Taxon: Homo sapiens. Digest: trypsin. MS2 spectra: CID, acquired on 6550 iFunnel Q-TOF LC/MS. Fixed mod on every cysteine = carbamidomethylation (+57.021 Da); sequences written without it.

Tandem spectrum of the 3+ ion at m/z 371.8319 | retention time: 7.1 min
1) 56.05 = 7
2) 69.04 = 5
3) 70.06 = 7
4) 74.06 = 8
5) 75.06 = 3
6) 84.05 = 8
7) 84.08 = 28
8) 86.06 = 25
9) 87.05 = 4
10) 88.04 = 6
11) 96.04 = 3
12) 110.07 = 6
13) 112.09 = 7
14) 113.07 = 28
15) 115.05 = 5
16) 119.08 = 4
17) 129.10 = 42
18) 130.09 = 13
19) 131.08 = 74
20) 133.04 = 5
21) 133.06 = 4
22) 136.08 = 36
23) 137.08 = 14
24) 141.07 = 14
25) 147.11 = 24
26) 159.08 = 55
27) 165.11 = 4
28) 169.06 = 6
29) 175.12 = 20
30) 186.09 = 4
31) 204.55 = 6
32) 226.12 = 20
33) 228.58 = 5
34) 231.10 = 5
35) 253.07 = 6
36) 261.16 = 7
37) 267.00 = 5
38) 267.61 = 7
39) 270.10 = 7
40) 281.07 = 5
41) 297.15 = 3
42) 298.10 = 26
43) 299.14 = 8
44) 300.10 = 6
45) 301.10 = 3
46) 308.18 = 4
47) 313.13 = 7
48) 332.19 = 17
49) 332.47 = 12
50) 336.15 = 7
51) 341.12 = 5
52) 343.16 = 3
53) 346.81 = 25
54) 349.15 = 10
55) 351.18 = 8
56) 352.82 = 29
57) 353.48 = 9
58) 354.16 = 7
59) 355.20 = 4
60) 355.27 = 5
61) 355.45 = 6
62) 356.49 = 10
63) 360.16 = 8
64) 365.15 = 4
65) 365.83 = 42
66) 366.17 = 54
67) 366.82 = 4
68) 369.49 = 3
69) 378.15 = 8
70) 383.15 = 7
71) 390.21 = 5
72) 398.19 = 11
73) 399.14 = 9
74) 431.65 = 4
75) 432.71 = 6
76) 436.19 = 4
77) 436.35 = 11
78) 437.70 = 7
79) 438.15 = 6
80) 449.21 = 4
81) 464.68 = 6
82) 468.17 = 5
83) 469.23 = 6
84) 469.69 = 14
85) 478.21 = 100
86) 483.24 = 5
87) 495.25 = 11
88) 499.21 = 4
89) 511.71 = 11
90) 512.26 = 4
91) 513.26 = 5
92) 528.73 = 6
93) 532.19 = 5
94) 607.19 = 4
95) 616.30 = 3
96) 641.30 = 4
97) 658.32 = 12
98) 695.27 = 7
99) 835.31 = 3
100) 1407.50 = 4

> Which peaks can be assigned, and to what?
147.11	y(1)
74.06	y(1)++
261.16	y(2)
131.08	y(2)++
332.19	y(3)
495.25	y(4)
658.32	y(5)
398.19	y(6)++
478.21	y(7)++
528.73	y(8)++
352.82	y(8)+++
159.08	b(2)
228.58	b(4)++
129.10	y(1)-H2O
130.09	y(1)-NH3
641.30	y(5)-NH3
469.69	y(7)-NH3++
141.07	b(2)-H2O
301.10	b(3)-H2O
438.15	b(4)-H2O
835.31	b(7)-H2O
365.83	p-H2O+++
399.14	TCH internal
84.08	imm. K-NH3
87.05	imm. N
110.07	imm. H
133.04	imm. C(cam)
136.08	imm. Y
366.17	p-H2O+++ M+1

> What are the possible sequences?
GTCHYYANK
Match probability: 0.99